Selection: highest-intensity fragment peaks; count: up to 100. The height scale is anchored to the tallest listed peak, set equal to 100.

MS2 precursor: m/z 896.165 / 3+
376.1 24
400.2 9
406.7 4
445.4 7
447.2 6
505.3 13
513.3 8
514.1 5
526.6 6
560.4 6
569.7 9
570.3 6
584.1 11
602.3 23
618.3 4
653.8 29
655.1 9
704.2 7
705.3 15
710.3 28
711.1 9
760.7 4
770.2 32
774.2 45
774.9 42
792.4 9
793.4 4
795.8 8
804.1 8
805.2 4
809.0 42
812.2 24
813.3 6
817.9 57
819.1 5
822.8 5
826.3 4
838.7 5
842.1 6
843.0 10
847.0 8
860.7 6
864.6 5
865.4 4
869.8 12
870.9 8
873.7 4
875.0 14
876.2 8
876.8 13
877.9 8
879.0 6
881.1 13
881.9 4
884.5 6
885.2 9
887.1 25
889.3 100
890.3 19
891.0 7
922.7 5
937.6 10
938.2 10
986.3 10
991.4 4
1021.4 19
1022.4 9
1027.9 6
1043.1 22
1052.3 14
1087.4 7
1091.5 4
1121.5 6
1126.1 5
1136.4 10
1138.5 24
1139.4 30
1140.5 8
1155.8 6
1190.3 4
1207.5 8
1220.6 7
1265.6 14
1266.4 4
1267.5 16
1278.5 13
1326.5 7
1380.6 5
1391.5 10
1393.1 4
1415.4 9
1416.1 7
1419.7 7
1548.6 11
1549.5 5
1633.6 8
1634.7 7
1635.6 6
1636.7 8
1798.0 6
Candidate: [TMT6plex]-TRDPIPTQPALQSYPSSLEK[TMT6plex]
Estimated confidence: very strong, 99%
PTMs: a TMT 6/10/11-plex tag on the N-terminus and a TMT 6/10/11-plex tag on K20
Formula: C114[13C]8H198N28[15N]2O37
Theoretical neutral mass: 2685.4743 Da
Share of listed intensity explained: 54%
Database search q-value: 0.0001
Species: Mus musculus
Precursor neutral mass: 2685.473 Da
Residues the ladder does not order: T1-D3, P4-I5, P6-T7, P9-A10, S17-L18
Interpreted peaks:
y1: 376.1
y2: 505.3
y4: 705.3
y5: 792.4
y7: 1052.3
y7++: 526.6
y8: 1139.4
y9: 1267.5
y10: 1380.6
y12: 1548.6
y12++: 774.9
y13++: 838.7
y15++: 938.2
y17++: 1043.1
b3: 602.3
b5: 812.2
b5++: 406.7
b8: 1138.5
b8++: 569.7
b10++: 653.8
b11: 1419.7
b11++: 710.3
b12++: 774.2
b13++: 817.9
b14: 1798.0
b16++: 991.4
b3-H2O: 584.1
b13-H2O++: 809.0
y6 or y14++: 889.3
y5 M+1: 793.4
b5 M+1: 813.3
y8 M+1: 1140.5
y12 M+1: 1549.5

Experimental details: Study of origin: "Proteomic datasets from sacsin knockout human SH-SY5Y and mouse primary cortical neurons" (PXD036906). The specimen is from Mus musculus. Proteolysis was carried out with trypsin. Ions fragmented via CID. Expect fragment mass errors of up to 0.5 m/z.